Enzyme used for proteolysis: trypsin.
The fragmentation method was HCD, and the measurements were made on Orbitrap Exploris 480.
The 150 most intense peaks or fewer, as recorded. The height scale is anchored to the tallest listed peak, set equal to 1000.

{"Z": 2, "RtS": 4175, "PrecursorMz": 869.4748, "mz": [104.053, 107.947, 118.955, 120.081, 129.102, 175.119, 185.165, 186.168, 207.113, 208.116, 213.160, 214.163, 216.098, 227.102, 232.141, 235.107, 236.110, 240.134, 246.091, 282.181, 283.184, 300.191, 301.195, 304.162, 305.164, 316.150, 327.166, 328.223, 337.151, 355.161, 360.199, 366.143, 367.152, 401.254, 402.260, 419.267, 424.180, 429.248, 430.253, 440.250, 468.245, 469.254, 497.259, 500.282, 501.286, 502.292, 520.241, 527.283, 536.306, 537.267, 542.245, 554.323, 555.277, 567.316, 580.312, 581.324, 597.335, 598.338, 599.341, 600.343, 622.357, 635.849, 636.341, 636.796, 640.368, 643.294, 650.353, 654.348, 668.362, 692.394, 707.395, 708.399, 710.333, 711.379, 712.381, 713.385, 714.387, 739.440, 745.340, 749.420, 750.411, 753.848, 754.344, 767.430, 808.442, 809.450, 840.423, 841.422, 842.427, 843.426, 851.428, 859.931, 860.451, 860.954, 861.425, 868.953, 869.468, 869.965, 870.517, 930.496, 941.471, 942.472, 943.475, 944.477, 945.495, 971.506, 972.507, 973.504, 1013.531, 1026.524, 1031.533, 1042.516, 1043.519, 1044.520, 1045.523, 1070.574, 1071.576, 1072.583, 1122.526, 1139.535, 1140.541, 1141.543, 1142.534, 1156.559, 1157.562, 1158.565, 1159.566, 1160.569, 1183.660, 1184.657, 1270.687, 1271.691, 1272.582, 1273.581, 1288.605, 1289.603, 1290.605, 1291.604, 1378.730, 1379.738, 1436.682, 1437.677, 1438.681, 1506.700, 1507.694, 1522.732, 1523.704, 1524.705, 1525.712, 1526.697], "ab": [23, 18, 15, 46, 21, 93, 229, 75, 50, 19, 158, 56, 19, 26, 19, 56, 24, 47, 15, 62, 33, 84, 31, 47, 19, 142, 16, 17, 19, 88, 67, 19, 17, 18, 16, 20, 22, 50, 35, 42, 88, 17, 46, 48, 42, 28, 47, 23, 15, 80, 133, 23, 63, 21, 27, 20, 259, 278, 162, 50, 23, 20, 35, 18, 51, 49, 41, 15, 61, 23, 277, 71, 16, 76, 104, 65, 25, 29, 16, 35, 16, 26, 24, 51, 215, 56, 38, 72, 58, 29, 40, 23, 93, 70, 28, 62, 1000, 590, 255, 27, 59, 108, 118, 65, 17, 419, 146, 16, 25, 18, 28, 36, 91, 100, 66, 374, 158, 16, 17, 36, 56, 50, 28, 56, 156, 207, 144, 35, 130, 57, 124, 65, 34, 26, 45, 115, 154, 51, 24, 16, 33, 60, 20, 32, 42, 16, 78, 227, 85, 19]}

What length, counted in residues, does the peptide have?
Its length is 16 residues.

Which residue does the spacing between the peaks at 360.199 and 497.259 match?
The gap is 137.060, which matches histidine (H), residue mass 137.059.

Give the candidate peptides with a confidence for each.
[-17.0265]-QKDLSIVYTPLHGAGR (90%)

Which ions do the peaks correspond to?
869.468 -> prec++, 869.965 -> prec++ isotope, 971.506 -> y(9), 1070.574 -> y(10), 707.395 -> y(7), 808.442 -> y(8), 1071.576 -> y(10) isotope, 972.507 -> y(9) isotope, 316.150 -> int DLS, 1183.660 -> y(11), 1270.687 -> y(12), 175.119 -> y(1), 468.245 -> b(4), 355.161 -> b(3), 300.191 -> int SIV, 537.267 -> b(5)-H2O, 708.399 -> y(7) isotope, 360.199 -> y(4), 1271.691 -> y(12) isotope, 555.277 -> b(5), 282.181 -> int SIV-H2O, 668.362 -> b(6), 1184.657 -> y(11) isotope, 809.450 -> y(8) isotope, 640.368 -> a(6), 767.430 -> b(7), 240.134 -> b(2), 497.259 -> y(5), 440.250 -> a(4), 650.353 -> b(6)-H2O, 749.420 -> b(7)-H2O, 301.195 -> int SIV isotope, 739.440 -> a(7), 1031.533 -> b(9), 930.496 -> b(8), 1013.531 -> b(9)-H2O, 1378.730 -> b(12), 527.283 -> y(10)-NH3++, 692.394 -> y(13)++, 635.849 -> y(12)++, 232.141 -> y(2), 337.151 -> b(3)-H2O, 1072.583 -> y(10) 2nd isotope, 327.166 -> a(3), 973.504 -> y(9) 2nd isotope, 1379.738 -> b(12) isotope

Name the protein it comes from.
Phospho-sugar mutase (DWX27_08045, A0AAQ0LQ34, Bacteroides intestinalis), residues 230 to 245; it is shared, with other genes numbering 6.

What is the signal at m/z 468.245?
The ion b(4) accounts for m/z 468.245: the first 4 residues (QKDL), charge 1+.